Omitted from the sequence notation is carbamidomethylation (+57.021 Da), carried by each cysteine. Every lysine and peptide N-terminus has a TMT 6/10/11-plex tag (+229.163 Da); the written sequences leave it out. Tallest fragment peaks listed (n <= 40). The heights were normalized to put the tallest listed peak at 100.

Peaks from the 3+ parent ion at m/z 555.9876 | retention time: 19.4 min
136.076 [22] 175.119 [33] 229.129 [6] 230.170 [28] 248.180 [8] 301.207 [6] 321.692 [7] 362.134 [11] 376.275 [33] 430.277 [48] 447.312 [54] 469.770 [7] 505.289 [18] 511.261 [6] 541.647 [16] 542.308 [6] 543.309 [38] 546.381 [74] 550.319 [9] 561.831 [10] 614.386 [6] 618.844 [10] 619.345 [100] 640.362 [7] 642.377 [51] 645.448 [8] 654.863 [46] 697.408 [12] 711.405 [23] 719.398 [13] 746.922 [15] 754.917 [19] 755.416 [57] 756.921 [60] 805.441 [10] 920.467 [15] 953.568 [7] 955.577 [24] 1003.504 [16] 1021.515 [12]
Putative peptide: GQQVYN[+0.9840]TVVAK, probability 0.99
Mods: deamidation on N6
Molecular formula: C69[13C]8H126N16[15N]2O22
Calculated mass: 1664.9503 Da
Intensity explained: 40%
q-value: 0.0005
Precursor neutral mass: 1664.941 Da
Order not shown by the fragments: G1-Q3
Annotated peaks: 376.275 (y(1)); 447.312 (y(2)); 546.381 (y(3)); 645.448 (y(4)); 543.309 (b(3)); 642.377 (b(4)); 805.441 (b(5)); 920.467 (b(6)); 1021.515 (b(7)); 1003.504 (b(7)-H2O); 614.386 (a(4)); 550.319 (precursor-NH3^3); 136.076 (imm(Y)); 230.170 (tag ion)

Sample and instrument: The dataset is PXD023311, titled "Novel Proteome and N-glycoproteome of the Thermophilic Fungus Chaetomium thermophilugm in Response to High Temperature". Organism: Thermochaetoides thermophila. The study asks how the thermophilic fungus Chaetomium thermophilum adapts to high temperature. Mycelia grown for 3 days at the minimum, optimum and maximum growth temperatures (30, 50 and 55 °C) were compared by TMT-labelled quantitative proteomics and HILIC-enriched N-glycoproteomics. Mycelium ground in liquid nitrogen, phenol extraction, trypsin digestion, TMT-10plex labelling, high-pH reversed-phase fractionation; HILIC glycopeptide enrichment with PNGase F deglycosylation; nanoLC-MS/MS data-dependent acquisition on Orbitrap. Sample details: strain: CGMCC 3.17990; material: mycelium; medium: CCM medium; time: 3 days growth; temperature: 30, 50 and 55 °C mixed in one TMT set; fraction: 6. Protease for the digest: trypsin. Mass spectrometer: Q Exactive Plus. Fragmentation method: HCD.